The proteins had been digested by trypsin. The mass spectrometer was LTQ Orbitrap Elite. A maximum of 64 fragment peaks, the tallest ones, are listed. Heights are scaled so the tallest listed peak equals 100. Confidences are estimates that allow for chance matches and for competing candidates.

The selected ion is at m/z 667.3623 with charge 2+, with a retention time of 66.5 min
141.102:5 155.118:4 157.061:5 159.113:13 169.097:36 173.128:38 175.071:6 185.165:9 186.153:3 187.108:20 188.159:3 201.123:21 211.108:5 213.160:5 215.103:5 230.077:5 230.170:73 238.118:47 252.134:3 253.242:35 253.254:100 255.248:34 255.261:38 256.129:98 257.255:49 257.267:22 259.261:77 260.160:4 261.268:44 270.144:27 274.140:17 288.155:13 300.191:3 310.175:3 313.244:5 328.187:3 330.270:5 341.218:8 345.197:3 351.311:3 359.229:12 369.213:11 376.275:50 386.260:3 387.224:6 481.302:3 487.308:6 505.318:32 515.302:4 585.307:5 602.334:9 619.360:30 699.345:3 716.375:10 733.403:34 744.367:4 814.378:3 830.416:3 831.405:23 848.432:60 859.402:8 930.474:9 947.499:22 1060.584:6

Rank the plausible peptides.
VSSLVDNNEK(+229.16)
Estimated confidence: confident, 99%

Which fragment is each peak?
256.13: b3-H2O
230.17: whole tag
848.43: y5
376.28: y1
169.10: b2-H2O
733.40: y4
505.32: y2
619.36: y3
270.14: internal-SSL-H2O
831.41: y5-NH3
947.50: y6
187.11: b2
274.14: b3
159.11: a2
288.16: internal-SSL
359.23: a4
369.21: b4-H2O
716.38: y4-NH3
602.33: y3-NH3
930.47: y6-NH3
487.31: y2-H2O
1060.58: y7
387.22: b4
300.19: internal-SLV
328.19: internal-LVD
830.42: y5-H2O

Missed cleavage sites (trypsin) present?
Missed cleavages: none.

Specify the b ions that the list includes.
b2, b3 and b4.